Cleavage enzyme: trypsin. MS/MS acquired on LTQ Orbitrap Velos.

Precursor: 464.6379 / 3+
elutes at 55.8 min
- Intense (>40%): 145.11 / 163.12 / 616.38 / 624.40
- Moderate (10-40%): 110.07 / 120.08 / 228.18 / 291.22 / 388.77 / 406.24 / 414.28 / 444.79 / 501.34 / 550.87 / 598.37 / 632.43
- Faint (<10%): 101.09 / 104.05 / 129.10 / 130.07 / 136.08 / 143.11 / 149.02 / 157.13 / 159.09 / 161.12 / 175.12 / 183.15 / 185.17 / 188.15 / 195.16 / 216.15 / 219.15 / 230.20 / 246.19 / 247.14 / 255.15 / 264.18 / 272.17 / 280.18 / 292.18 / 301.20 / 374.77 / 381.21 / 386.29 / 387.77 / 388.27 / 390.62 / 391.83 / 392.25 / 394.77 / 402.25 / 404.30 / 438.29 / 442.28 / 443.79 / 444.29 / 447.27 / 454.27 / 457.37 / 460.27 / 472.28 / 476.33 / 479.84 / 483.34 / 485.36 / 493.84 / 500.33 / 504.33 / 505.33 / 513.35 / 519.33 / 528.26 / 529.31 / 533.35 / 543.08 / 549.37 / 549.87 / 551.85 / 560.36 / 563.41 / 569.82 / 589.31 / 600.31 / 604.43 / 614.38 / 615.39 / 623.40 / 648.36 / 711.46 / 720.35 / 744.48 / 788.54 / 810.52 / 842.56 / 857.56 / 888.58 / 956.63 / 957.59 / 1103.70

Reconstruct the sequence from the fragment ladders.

Precursor m/z 464.6379, charge 3+, neutral mass 1390.892 Da.

y ions, from the C-terminus, starting at water plus a proton (19.018):
y1 291.22: +272.20 = K(+144.10)
y2 406.24: +115.02 = D
y3 519.33: +113.09 = L/I
y4 616.38: +97.05 = P
y5 888.58: +272.20 = K(+144.10)
Intact peptide (MH+) less the final y ion: 503.32 = a gap that may be K(+144.10) + S, after taking off the terminal +144.10 (this step gives no order)

b-ion series, N-terminus onward, starting at 1.007 (a proton):
b1 292.18: +291.17 = F with the terminal +144.10
b3 504.33: +212.15 = a gap that may be L/I + V (this step gives no order)

Together the steps give (itraq4)-F[212.15 Da]K(itraq4)PLDK(itraq4), with each open stretch written as its mass. I and L are not distinguished.

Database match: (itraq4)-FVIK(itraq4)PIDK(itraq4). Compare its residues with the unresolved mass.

The gap of 212.15 is VI, calculated 212.152.
The whole peptide comes to 1390.891 Da, against 1390.892 measured.

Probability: 0.99
Labelled peaks: 291.22: y1; 406.24: y2; 519.33: y3; 616.38: y4; 888.58: y5; 444.79: y5++; 501.34: y6++; 550.87: y7++; 292.18: b1; 504.33: b3; 388.77: b4++; 493.84: b6++; 598.37: y4-H2O; 264.18: a1; 476.33: a3; 483.34: int(IK(itraq4)P); 485.36: int(VIK(itraq4)); 120.08: immonium F; 145.11: whole tag